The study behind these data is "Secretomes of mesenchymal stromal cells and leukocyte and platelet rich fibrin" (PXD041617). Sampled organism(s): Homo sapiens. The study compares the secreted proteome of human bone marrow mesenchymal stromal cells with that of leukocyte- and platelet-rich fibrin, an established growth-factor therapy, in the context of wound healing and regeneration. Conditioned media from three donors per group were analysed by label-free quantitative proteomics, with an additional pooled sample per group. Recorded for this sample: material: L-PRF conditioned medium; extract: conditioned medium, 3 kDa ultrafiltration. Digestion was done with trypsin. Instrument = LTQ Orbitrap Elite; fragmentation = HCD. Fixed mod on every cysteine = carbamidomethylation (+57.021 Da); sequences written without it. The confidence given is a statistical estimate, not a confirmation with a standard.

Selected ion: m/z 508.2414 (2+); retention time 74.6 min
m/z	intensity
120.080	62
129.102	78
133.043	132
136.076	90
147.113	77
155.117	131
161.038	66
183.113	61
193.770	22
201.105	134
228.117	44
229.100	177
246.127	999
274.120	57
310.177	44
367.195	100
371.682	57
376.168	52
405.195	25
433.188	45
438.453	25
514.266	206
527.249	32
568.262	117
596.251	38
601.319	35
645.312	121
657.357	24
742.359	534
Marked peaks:
m/z 120.080: immonium F
m/z 129.102: y1-H2O
m/z 133.043: a1
m/z 136.076: immonium Y
m/z 147.113: y1
m/z 201.105: PM-CO internal
m/z 229.100: PM internal
m/z 246.127: a2
m/z 274.120: b2
m/z 310.177: y2
m/z 367.195: y3
m/z 371.682: y6++
m/z 376.168: PMF internal
m/z 433.188: PMFG internal
m/z 514.266: y4
m/z 596.251: PMFGY internal
m/z 645.312: y5
m/z 742.359: y6
Matches:
1) CLPMFGYK | 99%
Modifications: only the fixed ones | Mass error: +1.5 ppm | Intensity explained: 84% | Bond coverage: 6 of 7 | Protein match: Integrin beta-3 (ITGB3, P05106) | Measured neutral mass: 1014.468 Da | Stretches of unproven order: C1-L2